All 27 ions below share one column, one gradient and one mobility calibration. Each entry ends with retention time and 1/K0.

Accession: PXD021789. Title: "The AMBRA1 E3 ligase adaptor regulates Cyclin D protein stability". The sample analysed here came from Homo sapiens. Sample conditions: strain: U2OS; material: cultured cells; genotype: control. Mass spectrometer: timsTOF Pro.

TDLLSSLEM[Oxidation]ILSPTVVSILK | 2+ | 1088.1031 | 47.0 min | 1.263
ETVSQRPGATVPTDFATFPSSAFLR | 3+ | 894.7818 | 27.8 min | 1.050
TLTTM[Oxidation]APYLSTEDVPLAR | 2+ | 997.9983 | 23.7 min | 1.183
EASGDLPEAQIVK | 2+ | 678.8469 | 15.3 min | 0.987
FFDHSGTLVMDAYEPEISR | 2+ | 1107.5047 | 24.1 min | 1.239
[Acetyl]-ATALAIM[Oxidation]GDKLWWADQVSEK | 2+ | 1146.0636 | 38.5 min | 1.253
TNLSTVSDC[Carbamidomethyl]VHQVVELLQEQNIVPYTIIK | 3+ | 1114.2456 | 41.2 min | 1.136
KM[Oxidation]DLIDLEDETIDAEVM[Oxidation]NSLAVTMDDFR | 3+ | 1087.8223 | 38.2 min | 1.083
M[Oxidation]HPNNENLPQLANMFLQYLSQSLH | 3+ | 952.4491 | 44.4 min | 1.048
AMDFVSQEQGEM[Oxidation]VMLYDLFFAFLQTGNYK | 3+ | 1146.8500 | 47.0 min | 1.266
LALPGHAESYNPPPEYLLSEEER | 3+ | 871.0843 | 23.5 min | 0.991
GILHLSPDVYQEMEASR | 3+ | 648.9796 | 23.2 min | 0.871
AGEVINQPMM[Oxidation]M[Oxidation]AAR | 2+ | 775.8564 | 12.2 min | 1.015
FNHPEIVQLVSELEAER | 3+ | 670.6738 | 31.0 min | 0.875
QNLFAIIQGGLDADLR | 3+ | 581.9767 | 35.5 min | 0.900
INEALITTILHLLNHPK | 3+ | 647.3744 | 38.1 min | 0.905
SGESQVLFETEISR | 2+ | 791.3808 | 20.2 min | 1.040
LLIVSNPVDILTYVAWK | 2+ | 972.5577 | 41.0 min | 1.186
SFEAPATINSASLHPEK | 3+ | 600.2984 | 17.1 min | 0.941
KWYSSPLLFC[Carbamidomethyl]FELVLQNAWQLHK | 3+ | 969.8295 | 46.5 min | 1.135
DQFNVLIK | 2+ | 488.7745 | 16.7 min | 0.856
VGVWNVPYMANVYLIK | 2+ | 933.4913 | 33.7 min | 1.149
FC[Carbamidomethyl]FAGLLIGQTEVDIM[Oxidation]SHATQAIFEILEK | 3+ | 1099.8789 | 46.9 min | 1.146
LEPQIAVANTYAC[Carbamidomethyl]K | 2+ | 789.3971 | 17.8 min | 1.059
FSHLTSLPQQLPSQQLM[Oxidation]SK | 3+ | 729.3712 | 19.9 min | 0.921
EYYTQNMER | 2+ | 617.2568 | 8.6 min | 0.926
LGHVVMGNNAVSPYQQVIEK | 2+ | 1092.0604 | 19.2 min | 1.239